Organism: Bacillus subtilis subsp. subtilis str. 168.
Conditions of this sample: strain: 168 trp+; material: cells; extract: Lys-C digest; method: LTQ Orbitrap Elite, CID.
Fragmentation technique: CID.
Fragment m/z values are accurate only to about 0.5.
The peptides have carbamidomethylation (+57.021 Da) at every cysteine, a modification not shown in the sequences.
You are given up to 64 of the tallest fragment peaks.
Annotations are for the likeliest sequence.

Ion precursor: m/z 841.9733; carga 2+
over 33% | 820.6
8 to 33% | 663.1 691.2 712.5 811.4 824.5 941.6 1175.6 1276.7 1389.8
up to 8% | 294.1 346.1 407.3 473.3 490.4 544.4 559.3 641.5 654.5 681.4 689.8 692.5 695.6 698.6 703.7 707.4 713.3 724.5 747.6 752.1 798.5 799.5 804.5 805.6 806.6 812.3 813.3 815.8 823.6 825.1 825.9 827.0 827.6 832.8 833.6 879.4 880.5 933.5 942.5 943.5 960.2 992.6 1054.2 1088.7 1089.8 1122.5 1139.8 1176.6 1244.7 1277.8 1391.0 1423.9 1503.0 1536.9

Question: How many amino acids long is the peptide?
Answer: Length: 14 residues.

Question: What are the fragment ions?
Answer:
1276.7  y11
941.6  y8
1389.8  y12
691.2  y6
712.5  b12²⁺
1175.6  y10
663.1  b11²⁺
752.1  y13²⁺
804.5  y7
1088.7  y9
1277.8  y11 M+1
1391.0  y12 M+1
294.1  b2
879.4  b7
407.3  b3
724.5  b6-H2O
992.6  b8
1176.6  y10 M+1
544.4  y5
805.6  y7 M+1
942.5  y8 M+1
1122.5  b9-NH3
1503.0  y13
1089.8  y9 M+1
695.6  y12²⁺
490.4  b4-H2O
880.5  b7 M+1
473.3  y4
1536.9  b13

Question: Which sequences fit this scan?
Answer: (carb)-HILTSFHLFANVIK [good, 85%]

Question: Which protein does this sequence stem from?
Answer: Uncharacterized protein YjoA (yjoA, O34334), residues 47 to 60.

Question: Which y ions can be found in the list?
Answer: y4, y5, y6, y7, y8, y9, y10, y11, y12 and y13.

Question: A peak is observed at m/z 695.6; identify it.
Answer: The annotation at m/z 695.6 is y12²⁺, which stands for the last 12 residues (LTSFHLFANVIK), charge 2+.

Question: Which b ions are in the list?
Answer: b2, b3, b7, b8, b11, b12 and b13.